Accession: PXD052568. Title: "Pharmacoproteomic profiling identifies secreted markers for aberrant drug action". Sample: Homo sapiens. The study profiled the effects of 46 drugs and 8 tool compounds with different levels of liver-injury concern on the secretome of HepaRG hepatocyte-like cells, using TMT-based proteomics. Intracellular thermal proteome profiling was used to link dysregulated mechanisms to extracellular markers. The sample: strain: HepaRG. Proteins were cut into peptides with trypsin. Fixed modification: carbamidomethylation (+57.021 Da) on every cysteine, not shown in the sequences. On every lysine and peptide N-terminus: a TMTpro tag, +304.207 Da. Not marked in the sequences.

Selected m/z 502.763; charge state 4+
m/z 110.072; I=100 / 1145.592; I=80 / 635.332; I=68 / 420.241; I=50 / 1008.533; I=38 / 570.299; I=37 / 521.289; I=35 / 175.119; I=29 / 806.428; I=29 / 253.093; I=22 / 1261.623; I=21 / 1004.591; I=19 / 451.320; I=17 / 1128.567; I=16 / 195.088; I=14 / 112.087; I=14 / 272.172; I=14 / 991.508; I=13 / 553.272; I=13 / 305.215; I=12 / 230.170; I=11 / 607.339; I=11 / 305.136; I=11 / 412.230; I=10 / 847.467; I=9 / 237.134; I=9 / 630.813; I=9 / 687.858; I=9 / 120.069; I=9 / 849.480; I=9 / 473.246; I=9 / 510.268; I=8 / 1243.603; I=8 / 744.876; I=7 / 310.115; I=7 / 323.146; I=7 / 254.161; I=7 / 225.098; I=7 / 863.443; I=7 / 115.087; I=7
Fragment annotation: 110.072: Imm-H, 1145.592: y10, 635.332: b3, 420.241: b1, 1008.533: y9, 570.299: y5, 521.289: b2, 175.119: y1, 806.428: y7-NH3, 253.093: int. DH, 1128.567: y10-NH3, 195.088: int. HG, 112.087: Imm-R-NH3, 991.508: y9-NH3, 553.272: y5-NH3, 305.215: tag ion, 607.339: a3, 412.230: y7++, 630.813: y11++, 473.246: y4, 1243.603: y11-NH3, 310.115: int. DHG, 323.146: int. HGQ, 254.161: int. PR, 225.098: int. DH-CO, 863.443: b5
Hits:
1. DTNIDHGQPRPPSNR (confidence 99%)
Modifications: only the fixed ones
Theoretical neutral mass: 2007.0207 Da
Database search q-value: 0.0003
Protein: Transcription intermediary factor 1-alpha (TRIM24, O15164)
Location: 642-656
Neutral mass: 2007.023 Da